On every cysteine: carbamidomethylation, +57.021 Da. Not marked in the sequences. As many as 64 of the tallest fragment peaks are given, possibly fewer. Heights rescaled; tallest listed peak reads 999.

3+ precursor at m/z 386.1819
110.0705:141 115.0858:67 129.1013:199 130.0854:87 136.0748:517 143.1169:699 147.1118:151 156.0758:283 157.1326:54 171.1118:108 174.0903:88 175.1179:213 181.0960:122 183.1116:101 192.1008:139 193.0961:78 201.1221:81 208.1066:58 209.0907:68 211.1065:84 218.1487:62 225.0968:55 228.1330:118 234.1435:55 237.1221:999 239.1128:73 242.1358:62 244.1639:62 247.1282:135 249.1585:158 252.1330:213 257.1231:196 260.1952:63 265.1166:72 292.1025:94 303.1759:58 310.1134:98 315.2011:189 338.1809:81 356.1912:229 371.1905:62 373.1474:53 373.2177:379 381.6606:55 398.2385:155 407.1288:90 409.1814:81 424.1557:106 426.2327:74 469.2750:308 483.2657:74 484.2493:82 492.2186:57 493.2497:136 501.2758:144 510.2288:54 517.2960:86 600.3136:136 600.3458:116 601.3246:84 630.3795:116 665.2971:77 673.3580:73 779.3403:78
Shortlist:
1. TYLNGDHVTH 0.99
Modified residues: none
Share of listed intensity explained: 37%
Bonds covered: 7 of 9
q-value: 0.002
From protein: Glutathione S-transferase class-mu 26 kDa isozyme (P08515)
Position in protein: 141-150
Protein's organism: Schistosoma japonicum
Neutral mass: 1155.524 Da
Specificity: one end was not made by the enzyme
Order taken from the database: T1-Y2, G5-D6
Peaks accounted for: 156.0758 -> y1, 257.1231 -> y2, 356.1912 -> y3, 493.2497 -> y4, 247.1282 -> y4^2, 665.2971 -> y6, 779.3403 -> y7, 265.1166 -> b2, 239.1128 -> y2-H2O, 338.1809 -> y3-H2O, 381.6606 -> y7-NH3^2, 237.1221 -> a2, 310.1134 -> int. GDH, 409.1814 -> int. GDHV, 424.1557 -> int. NGDH, 110.0705 -> immonium H, 136.0748 -> immonium Y

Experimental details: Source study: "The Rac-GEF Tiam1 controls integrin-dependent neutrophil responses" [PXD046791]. The analysed material came from Mus musculus. Sample conditions: material: neutrophils; treatment: fMLP; bait GST-Rac1-G15A; extract: GST-Rac1-G15A pull-down, high-pH reversed-phase fractions. Digested with trypsin. Instrument and fragmentation method: Orbitrap Fusion Lumos, HCD.